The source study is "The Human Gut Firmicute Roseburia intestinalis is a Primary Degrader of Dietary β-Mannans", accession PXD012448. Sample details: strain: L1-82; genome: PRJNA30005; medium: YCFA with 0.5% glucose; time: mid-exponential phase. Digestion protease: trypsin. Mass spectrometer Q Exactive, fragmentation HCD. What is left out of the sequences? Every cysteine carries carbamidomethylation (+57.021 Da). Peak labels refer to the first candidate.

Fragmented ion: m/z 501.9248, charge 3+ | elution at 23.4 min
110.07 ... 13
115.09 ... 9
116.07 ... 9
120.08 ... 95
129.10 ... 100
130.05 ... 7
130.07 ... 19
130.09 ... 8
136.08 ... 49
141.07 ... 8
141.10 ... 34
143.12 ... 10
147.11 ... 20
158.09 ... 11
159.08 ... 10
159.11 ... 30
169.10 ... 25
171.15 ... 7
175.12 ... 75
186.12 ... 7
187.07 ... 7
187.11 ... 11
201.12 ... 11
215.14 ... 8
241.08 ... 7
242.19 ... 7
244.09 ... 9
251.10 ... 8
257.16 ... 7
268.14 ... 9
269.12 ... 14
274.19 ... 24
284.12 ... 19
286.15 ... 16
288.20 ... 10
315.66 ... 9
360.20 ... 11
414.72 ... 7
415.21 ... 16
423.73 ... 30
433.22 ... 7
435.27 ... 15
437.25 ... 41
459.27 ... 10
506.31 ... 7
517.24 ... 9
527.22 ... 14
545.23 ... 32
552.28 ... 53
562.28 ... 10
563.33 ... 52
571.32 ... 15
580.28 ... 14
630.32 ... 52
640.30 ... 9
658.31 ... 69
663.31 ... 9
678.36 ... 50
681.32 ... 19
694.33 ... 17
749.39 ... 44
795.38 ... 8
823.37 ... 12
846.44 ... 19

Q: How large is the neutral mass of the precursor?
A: In daltons, 1502.753, from (m/z − 1.00728) × 3.

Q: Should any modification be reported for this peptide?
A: Modifications to report: none.

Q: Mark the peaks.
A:
ion	m/z
y1 +R	175.12
y2 +I	288.20
y3 +F	435.27
y4 +A	506.31
y5 +G	563.33
y6 +D	678.36
y7 +A	749.39
y8 +P	846.44
y8++	423.73
b2 +ER	286.15
b5 +DGS	545.23
b6 +L	658.31
y1-NH3	158.09
y8-H2O++	414.72
b2-H2O	268.14
b2-NH3	269.12
b5-H2O	527.22
b6-H2O	640.30
a5	517.24
a6	630.32
internal PA-CO	141.10
internal AD-CO	159.08
internal PA	169.10
internal AD	187.07
internal SL	201.12
internal ADG	244.09
internal PAD	284.12
immonium F	120.08

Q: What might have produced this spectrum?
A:
1) ERDGSLPADGAFIR, 99%